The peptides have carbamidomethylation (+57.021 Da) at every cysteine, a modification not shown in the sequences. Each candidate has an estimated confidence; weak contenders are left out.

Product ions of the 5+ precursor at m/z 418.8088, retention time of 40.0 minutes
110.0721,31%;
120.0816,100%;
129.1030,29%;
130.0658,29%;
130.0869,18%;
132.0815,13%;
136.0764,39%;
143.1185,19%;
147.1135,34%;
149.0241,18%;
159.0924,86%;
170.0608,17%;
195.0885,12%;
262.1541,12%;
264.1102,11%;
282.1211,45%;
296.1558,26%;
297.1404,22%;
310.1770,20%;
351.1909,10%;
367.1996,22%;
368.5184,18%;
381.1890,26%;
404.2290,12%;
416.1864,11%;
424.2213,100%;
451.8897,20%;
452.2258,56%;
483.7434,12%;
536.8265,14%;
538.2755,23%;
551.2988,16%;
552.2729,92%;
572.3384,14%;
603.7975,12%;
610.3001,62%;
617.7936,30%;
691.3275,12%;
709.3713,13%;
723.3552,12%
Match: SGHVAVSDGRHMFVWGGYK (99%)
Molecular formula: C94H136N28O25S; Monoisotopic mass: 2088.9952 Da; Backbone bonds with an ion: 13 of 18; Taxon: Homo sapiens; Order not fixed by the main ion series: S1-H3, S7-R10
Marked peaks:
110.0721 immonium H
120.0816 immonium F
129.1030 y1-H2O
130.0869 y1-NH3
136.0764 immonium Y
147.1135 y1
159.0924 immonium W
195.0885 internal GH
264.1102 b3-H2O
282.1211 b3
297.1404 y5-NH3 2+
310.1770 y2
351.1909 internal GRH
367.1996 y3
368.5184 b11 3+
381.1890 b4
424.2213 y4
452.2258 b5
483.7434 b10 2+
551.2988 b6
552.2729 b11 2+
610.3001 y5
617.7936 b12 2+
691.3275 b13 2+
709.3713 y6

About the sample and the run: Sample organism: Homo sapiens. The digest was prepared with trypsin. Fragmentation = HCD.